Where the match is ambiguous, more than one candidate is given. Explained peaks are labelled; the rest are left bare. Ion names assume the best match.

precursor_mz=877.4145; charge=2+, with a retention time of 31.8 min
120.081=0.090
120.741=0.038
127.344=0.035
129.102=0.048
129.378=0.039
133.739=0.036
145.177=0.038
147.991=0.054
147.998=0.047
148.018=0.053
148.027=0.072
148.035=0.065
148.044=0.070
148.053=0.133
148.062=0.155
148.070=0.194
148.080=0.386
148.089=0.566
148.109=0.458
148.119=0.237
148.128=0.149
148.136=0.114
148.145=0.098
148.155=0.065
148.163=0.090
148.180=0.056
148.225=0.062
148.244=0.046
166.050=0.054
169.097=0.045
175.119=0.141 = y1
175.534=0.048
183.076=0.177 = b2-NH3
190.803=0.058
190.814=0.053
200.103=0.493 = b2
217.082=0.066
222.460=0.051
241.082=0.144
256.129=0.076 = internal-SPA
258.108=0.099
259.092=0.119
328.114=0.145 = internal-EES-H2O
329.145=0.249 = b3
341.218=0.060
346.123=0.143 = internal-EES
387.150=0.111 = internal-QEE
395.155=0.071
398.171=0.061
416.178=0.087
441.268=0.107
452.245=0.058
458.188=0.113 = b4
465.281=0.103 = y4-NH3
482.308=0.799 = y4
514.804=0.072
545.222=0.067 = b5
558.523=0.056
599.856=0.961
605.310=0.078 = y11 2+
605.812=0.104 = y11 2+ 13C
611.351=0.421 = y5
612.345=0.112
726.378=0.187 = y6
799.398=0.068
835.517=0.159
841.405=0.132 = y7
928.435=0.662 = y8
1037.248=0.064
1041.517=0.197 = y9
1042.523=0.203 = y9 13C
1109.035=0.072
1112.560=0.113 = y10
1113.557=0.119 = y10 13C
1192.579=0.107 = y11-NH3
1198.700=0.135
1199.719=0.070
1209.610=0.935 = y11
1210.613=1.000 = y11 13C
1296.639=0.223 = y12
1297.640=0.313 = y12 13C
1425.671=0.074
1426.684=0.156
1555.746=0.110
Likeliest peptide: AQEESPAISDDEPPIR
Est. probability: 99%
Alternatives: none found
PTMs: none
Precursor error: -1.2 ppm
Explained intensity: 52%
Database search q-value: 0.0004
Order not shown by the fragments: A1-Q2, P13-I15

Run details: Peptides were produced with trypsin as the protease. Instrument: Orbitrap Fusion.